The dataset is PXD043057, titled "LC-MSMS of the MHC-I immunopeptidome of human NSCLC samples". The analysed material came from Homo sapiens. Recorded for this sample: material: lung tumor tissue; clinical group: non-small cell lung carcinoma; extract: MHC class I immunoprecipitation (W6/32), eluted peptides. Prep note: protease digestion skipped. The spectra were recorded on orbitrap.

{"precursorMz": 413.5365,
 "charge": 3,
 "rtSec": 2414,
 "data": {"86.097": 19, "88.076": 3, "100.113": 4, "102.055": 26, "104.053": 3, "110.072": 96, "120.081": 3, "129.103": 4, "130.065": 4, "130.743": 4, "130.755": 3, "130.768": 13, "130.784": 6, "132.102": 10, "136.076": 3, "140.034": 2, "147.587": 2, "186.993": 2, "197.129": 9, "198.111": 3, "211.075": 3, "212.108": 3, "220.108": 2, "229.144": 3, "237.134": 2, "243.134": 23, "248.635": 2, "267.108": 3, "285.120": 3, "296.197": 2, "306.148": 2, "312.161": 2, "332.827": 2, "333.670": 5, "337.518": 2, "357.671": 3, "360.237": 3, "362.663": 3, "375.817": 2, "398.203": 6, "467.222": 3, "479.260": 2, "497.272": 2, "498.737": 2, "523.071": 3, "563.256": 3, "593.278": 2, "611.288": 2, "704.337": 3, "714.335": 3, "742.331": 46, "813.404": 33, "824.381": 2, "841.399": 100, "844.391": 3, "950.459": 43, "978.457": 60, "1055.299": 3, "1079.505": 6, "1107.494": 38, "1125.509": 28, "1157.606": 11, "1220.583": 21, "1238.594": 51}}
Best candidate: HRETSMVHEL
ID confidence: 99%
Runners-up: none in contention
Chemical formula: C51H83N17O17S | Monoisotopic mass: 1237.5874 Da | Mass error: +0.3 ppm | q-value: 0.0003 | Protein: Protein transport protein Sec61 subunit alpha isoform 1 (SEC61A1, P61619) | Location: 404-413 | Residues the ladder does not order: H1-R2, T4-S5
Assignments: 86.097 [Imm-L/I], 102.055 [Imm-E], 104.053 [Imm-M], 110.072 [Imm-H], 132.102 [y1+], 147.587 [b2++], 212.108 [b3++], 237.134 [int(VH)], 243.134 [y2-H2O+], 267.108 [int(HE)], 306.148 [b5++], 362.663 [b6-H2O++], 398.203 [y3+], 479.260 [y4-H2O+], 497.272 [y4+], 593.278 [b5-H2O+], 611.288 [b5+], 714.335 [a6+], 742.331 [b6+], 813.404 [a7+], 824.381 [b7-NH3+], 841.399 [b7+], 950.459 [a8+], 978.457 [b8+], 1079.505 [a9+], 1107.494 [b9+], 1238.594 [precursor+]